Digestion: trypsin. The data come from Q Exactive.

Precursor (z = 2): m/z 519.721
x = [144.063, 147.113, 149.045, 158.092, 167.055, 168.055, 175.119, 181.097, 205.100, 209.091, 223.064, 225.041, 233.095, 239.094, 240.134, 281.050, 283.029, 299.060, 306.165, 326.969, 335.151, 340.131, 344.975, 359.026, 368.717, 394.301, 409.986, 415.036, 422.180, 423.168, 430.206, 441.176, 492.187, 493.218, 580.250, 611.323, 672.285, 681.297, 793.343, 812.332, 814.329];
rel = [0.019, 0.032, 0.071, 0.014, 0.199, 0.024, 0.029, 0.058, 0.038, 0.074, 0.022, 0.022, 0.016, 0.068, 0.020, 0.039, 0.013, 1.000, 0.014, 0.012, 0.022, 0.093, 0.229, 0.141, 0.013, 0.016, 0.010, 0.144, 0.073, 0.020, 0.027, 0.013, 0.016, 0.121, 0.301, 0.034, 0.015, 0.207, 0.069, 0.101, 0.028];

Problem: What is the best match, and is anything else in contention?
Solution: EPMTSASC(cam)R (very high, 99%)

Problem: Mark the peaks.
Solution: 158.092: y1-NH3 | 175.119: y1 | 209.091: b2-H2O | 335.151: y2 | 340.131: b3-H2O | 422.180: y3 | 441.176: b4-H2O | 493.218: y4 | 580.250: y5 | 681.297: y6 | 812.332: y7

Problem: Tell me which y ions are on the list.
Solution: y1, y2, y3, y4, y5, y6 and y7.

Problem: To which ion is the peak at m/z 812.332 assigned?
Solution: What appears at m/z 812.332 is y7, namely the last 7 residues (MTSASCR), charge 1+.

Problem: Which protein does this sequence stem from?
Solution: Secreted Ly-6/uPAR-related protein 1 (SLURP1, P55000), residues 30 to 38.